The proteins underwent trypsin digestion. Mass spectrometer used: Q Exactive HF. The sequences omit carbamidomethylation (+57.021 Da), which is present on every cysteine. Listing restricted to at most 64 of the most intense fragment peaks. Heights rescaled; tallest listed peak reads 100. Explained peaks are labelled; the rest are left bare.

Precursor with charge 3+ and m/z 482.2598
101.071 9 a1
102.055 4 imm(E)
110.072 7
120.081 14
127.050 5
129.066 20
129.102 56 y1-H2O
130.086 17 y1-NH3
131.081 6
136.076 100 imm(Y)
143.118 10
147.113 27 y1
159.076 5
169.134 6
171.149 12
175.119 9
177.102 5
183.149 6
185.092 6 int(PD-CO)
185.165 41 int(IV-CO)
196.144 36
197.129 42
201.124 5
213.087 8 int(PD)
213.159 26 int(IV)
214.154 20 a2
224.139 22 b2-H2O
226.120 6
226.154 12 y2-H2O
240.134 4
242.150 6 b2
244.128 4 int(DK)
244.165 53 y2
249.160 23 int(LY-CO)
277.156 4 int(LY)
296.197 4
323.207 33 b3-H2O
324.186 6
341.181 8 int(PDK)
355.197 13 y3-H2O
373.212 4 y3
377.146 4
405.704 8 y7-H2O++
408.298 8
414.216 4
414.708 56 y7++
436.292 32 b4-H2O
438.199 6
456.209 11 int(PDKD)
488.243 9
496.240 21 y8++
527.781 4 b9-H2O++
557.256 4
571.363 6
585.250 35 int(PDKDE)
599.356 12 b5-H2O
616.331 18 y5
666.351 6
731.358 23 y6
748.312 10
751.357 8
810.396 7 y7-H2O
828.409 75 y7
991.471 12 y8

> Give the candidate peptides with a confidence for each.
{"QIVLYPDKDEPK": "secure"}

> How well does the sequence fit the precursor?
With a calculated m/z of 482.2609, the error comes to -2.3 ppm.